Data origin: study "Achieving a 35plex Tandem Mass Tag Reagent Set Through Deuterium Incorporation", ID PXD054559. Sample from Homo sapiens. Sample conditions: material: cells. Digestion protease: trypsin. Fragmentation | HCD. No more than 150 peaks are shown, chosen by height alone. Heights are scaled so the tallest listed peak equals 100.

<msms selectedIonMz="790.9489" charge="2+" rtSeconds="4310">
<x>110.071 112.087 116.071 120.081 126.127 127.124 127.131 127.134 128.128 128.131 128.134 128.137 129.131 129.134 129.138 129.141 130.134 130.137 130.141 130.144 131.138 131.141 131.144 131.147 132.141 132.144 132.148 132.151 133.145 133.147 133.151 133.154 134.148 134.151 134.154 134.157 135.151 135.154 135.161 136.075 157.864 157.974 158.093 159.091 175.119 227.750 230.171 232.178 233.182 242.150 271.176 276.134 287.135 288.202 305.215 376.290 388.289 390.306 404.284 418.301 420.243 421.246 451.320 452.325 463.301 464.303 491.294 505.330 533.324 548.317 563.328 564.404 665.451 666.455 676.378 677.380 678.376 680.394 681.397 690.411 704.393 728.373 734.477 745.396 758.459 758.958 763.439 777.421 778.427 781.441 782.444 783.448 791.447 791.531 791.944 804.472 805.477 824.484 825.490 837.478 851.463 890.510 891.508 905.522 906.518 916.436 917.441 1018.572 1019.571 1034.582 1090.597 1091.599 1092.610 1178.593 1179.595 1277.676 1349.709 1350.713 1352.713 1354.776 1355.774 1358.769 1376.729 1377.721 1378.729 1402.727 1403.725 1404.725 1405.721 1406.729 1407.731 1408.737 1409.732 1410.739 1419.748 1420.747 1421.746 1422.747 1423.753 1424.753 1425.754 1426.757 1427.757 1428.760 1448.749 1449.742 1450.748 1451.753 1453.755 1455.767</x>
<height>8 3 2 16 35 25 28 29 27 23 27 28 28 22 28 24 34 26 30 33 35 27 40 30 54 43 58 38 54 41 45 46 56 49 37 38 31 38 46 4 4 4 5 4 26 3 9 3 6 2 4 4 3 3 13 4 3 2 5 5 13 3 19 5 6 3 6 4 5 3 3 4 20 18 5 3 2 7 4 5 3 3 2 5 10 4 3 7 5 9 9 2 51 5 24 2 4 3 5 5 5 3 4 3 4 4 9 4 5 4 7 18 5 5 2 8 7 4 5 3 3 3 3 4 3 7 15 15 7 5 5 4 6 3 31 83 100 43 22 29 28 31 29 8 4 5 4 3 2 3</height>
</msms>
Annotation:
175.119	y1 +R
288.202	y2 +L
563.328	y4 +FQ
804.472	y6 +LQ
905.522	y7 +T
1090.597	y9 +GQ
491.294	b1 +(tmtpro)-W
548.317	b2 +G
676.378	b3 +Q
777.421	b4 +T
890.510	b5 +L
1018.572	b6 +Q
158.093	y1-17
271.176	y2-17
463.301	a1
782.444	precursor-17^2+
112.087	imm. R-17
120.081	imm. F
159.091	imm. W
305.215	tag ion
126.127	reporter ion
127.124	reporter ion
127.131	reporter ion
127.134	reporter ion
128.128	reporter ion
128.131	reporter ion
128.134	reporter ion
128.137	reporter ion
129.131	reporter ion
129.134	reporter ion
129.138	reporter ion
129.141	reporter ion
130.134	reporter ion
130.137	reporter ion
130.141	reporter ion
130.144	reporter ion
131.138	reporter ion
131.141	reporter ion
131.144	reporter ion
131.147	reporter ion
132.141	reporter ion
132.144	reporter ion
132.148	reporter ion
132.151	reporter ion
133.145	reporter ion
133.147	reporter ion
133.151	reporter ion
133.154	reporter ion
134.148	reporter ion
134.151	reporter ion
134.154	reporter ion
134.157	reporter ion
135.151	reporter ion
135.154	reporter ion
135.161	reporter ion
464.303	a1 M+1
677.380	b3 M+1
778.427	b4 M+1
1019.571	b6 M+1
Rank 1: (tmtpro)-WGQTLQFQLR (firm, 99%)
Mods: a TMTpro tag on the N-terminus | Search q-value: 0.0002 | Precursor neutral mass: 1579.883 Da
Further peaks fit a co-eluting peptide: (tmtpro)-VTGQFPWSSLR (2+, m/z 791.44): b2 505.330, b4 690.411, y6 745.396, b5 837.478, y10 1178.593